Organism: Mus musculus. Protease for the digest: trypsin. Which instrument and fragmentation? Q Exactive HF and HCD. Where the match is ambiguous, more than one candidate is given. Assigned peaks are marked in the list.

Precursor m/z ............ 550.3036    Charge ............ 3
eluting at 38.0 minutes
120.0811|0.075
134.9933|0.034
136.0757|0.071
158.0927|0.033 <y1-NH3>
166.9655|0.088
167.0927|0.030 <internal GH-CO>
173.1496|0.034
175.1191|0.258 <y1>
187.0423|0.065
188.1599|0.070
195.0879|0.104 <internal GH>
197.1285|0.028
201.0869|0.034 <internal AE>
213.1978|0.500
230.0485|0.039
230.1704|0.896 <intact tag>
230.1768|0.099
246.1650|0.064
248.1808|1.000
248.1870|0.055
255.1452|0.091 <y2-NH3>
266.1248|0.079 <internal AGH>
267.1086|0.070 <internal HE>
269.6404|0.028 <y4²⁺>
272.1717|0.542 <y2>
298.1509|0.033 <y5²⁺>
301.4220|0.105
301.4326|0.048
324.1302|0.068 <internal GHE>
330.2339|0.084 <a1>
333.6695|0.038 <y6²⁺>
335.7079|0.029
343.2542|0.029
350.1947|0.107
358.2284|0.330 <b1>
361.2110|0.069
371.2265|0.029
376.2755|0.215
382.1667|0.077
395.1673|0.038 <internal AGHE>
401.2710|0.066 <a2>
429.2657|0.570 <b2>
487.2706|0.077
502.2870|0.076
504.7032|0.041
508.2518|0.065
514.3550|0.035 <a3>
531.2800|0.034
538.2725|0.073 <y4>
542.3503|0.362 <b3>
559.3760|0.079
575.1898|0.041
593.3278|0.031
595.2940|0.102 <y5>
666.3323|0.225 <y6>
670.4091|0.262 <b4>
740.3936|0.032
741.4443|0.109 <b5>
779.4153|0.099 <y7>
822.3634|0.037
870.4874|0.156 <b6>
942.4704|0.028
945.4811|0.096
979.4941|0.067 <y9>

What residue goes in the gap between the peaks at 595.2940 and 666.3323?
The distance between the peaks is 71.0383, which fits the residue mass of alanine (A), 71.0371.

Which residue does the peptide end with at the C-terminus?
Arginine, i.e. R.

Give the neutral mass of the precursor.
Computed: 1647.889 Da. Method: (m/z − 1.00728) × 3.

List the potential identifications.
1) (tmt)-QALQAEIAGHEPR, probability 99%

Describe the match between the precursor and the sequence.
Calculation gives m/z 550.3038, hence an error of -0.4 ppm.

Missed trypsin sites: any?
Missed sites: 0.